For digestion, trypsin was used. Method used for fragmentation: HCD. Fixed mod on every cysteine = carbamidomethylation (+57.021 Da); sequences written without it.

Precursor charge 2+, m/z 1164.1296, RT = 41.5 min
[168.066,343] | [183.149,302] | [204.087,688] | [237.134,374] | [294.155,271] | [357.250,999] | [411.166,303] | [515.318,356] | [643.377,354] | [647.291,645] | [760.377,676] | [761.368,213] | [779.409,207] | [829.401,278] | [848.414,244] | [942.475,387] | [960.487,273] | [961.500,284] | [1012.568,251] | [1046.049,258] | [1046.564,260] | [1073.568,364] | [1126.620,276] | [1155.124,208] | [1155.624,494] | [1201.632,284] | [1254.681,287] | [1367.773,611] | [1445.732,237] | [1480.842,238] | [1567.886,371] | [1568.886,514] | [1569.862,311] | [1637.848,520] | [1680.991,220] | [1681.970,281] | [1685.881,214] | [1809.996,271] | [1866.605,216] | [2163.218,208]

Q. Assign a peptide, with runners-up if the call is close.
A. VHGSHELSILQNGAQLQGTPIK
Conf.: 99%

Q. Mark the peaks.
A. 237.13 (b2); 294.16 (b3); 357.25 (y3); 515.32 (y5); 643.38 (y6); 647.29 (b6); 760.38 (b7); 829.40 (b8-H2O); 942.48 (b9-H2O); 960.49 (b9); 1012.57 (y10); 1046.05 (y20++); 1073.57 (b10); 1126.62 (y11); 1155.12 (precursor-H2O++); 1155.62 (precursor-NH3++); 1201.63 (b11); 1254.68 (y12); 1367.77 (y13); 1480.84 (y14); 1567.89 (y15); 1568.89 (y15 13C); 1680.99 (y16); 1810.00 (y17)

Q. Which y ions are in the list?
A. y3, y5, y6, y10, y11, y12, y13, y14, y15, y16, y17 and y20.

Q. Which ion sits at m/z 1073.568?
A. The signal at m/z 1073.568 is annotated b10: the first 10 residues (VHGSHELSIL), charge 1+.